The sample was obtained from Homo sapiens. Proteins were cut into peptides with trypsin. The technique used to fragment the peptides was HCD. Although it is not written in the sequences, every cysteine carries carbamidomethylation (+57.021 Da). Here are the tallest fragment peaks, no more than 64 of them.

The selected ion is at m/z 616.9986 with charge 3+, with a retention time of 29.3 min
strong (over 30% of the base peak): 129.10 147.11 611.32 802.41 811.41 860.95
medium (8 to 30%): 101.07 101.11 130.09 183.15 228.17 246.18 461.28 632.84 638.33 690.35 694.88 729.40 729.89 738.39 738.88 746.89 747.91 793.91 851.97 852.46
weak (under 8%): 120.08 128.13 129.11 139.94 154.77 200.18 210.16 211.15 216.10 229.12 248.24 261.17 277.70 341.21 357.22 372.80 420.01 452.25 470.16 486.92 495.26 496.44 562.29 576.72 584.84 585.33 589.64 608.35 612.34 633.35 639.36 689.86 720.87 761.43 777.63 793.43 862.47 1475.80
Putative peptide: KVELDQYRENISQVK
Match confidence: confident, 99%
Modifications: none | Molecular formula: C80H133N23O27 | Monoisotopic mass: 1847.9741 Da | Intensity explained: 71% | Bond coverage: 9 of 14 | Precursor neutral mass: 1847.974 Da | Stretches of unproven order: Q6-I11
Ions assigned:
  147.11 y1
  246.18 y2
  461.28 y4
  632.84 y10 2+
  690.35 y11 2+
  746.89 y12 2+
  811.41 y13 2+
  860.95 y14 2+
  228.17 b2
  357.22 b3
  585.33 b5
  738.39 b12 2+
  802.41 b13 2+
  129.10 y1-H2O
  130.09 y1-NH3
  210.16 b2-H2O
  211.15 b2-NH3
  101.11 a1
  200.18 a2
  611.32 prec-NH3 3+
  216.10 internal SQ
  229.12 internal VE
  101.07 immonium Q